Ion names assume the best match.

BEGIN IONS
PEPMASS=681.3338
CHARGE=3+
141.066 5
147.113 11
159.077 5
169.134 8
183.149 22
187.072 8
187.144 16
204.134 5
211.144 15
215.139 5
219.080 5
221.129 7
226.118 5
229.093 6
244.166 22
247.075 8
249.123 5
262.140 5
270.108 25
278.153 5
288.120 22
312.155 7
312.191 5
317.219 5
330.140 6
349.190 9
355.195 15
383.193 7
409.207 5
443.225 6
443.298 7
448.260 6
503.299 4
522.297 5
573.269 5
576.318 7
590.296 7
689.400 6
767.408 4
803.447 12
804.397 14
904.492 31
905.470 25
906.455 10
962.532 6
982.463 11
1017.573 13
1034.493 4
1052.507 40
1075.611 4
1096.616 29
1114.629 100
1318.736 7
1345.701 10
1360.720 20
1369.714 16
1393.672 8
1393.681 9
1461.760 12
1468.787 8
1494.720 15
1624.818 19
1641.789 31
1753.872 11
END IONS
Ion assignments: 147.113 is y1, 159.077 is a2, 187.072 is b2, 229.093 is GGN internal, 244.166 is y2, 270.108 is b3-H2O, 288.120 is b3, 330.140 is TGGN internal, 383.193 is b4-H2O, 443.298 is y4, 804.397 is y7, 1034.493 is y9-H2O, 1052.507 is y9, 1393.681 is y13, 1494.720 is y14, 1641.789 is y15
Call: ADTIFTGGNIFTMDDAKPK
P(correct): 99%
PTMs: none; Mass error: -1.5 ppm; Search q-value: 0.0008; Neutral mass: 2040.980 Da; Specificity: one end was not made by the enzyme

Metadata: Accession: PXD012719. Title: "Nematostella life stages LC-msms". Source organism: Nematostella vectensis. Cleavage enzyme: trypsin. These spectra were measured on Q Exactive. Peaks come from MaxQuant's processed lists, in which most multiply charged fragments are given as 1+.